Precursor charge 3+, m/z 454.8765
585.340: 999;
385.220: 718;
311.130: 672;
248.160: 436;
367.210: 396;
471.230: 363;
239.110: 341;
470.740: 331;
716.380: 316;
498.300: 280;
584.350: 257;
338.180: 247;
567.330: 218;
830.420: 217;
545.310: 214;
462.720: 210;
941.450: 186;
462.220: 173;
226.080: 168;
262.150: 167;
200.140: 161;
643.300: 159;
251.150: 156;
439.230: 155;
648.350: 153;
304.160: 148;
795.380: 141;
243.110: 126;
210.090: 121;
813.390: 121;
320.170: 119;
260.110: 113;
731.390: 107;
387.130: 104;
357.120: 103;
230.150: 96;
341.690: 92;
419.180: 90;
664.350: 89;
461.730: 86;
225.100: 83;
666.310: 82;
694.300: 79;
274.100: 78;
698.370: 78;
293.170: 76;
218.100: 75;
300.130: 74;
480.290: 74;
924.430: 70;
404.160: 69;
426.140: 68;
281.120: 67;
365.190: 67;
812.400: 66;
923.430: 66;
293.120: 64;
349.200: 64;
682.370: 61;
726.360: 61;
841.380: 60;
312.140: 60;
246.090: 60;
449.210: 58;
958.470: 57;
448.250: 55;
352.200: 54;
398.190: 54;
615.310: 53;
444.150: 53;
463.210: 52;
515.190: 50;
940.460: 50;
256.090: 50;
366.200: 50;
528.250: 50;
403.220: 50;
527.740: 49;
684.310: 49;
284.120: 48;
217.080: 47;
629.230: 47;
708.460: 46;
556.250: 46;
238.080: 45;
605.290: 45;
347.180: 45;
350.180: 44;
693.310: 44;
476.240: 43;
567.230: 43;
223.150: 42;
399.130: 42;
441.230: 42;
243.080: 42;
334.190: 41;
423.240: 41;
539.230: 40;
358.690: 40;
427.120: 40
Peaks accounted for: {"248.160": "y2 +TK", "385.220": "y3 +H", "498.300": "y4 +I", "585.340": "y5 +S", "293.170": "y5(2+)", "716.380": "y6 +M", "358.690": "y6(2+)", "830.420": "y7 +N", "958.470": "y8 +Q", "217.080": "b2 +ES", "274.100": "b3 +G", "230.150": "y2-18", "367.210": "y3-18", "480.290": "y4-18", "567.330": "y5-18", "698.370": "y6-18", "350.180": "y6-17(2+)", "812.400": "y7-18", "813.390": "y7-17", "940.460": "y8-18", "941.450": "y8-17", "470.740": "y8-18(2+)", "471.230": "y8-17(2+)", "256.090": "b3-18", "387.130": "b4-18", "515.190": "b5-18", "629.230": "b6-18", "243.110": "QN internal", "246.090": "NM internal", "251.150": "IH internal", "320.170": "SIH-18 internal", "338.180": "SIH internal", "404.160": "SGMQ internal", "439.230": "SIHT internal"}
First choice: ESGMQNMSIHTK
Probability correct: 99%
Calculated monoisotopic mass: 1361.6068 Da; Share of listed intensity explained: 51%; Cleavages seen: 9 of 11; Neutral mass: 1361.608 Da; Termini: one end was not made by the enzyme; Order not shown by the fragments: E1-S2, T11-K12

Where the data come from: Sample source (organism): Rattus norvegicus. Cleavage enzyme: trypsin. Measured on Q Exactive HF-X.